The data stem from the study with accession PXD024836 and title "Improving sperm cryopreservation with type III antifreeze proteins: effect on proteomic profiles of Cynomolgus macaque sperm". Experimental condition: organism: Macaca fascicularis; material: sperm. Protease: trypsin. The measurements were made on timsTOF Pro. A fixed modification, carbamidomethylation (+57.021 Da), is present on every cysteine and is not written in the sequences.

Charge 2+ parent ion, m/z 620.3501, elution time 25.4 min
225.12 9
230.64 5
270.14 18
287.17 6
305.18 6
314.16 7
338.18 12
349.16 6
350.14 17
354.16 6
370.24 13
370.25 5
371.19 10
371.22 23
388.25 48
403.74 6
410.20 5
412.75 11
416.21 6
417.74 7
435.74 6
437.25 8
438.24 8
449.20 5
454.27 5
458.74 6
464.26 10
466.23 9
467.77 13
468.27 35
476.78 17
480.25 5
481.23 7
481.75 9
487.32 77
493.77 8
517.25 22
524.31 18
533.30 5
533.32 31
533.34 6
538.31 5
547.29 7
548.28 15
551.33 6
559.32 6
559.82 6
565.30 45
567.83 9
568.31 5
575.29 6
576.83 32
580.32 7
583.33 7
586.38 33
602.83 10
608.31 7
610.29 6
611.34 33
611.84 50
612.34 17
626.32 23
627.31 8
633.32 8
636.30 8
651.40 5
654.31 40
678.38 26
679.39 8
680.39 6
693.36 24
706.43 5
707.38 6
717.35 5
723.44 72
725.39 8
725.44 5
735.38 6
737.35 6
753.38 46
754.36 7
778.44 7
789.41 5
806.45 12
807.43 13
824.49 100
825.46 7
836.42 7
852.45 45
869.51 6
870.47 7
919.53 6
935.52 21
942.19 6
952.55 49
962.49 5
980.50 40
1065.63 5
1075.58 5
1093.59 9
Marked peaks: 388.25 (y3 +QLK); 487.32 (y4 +V); 586.38 (y5 +V); 723.44 (y6 +H); 824.49 (y7 +T); 412.75 (y7^2); 952.55 (y8 +Q); 476.78 (y8^2); 1065.63 (y9 +L); 533.32 (y9^2); 576.83 (y10^2 +S); 416.21 (b4); 517.25 (b5 +T); 654.31 (b6 +H); 753.38 (b7 +V); 852.45 (b8 +V); 980.50 (b9 +Q); 1093.59 (b10 +L); 547.29 (b10^2); 370.24 (y3-H2O); 403.74 (y7-H2O^2); 935.52 (y8-NH3); 467.77 (y8-H2O^2); 468.27 (y8-NH3^2); 524.31 (y9-H2O^2); 567.83 (y10-H2O^2); 270.14 (b3-H2O); 636.30 (b6-H2O); 962.49 (b9-H2O); 481.75 (b9-H2O^2); 1075.58 (b10-H2O); 626.32 (a6); 611.34 (precursor-H2O^2); 611.84 (precursor-NH3^2); 338.18 (int(THV)); 480.25 (int(LQTH))
Possible sequences:
  SSLQTHVVQLK, 99%
Calculated monoisotopic mass: 1238.6983 Da
Bond coverage: 10 of 10
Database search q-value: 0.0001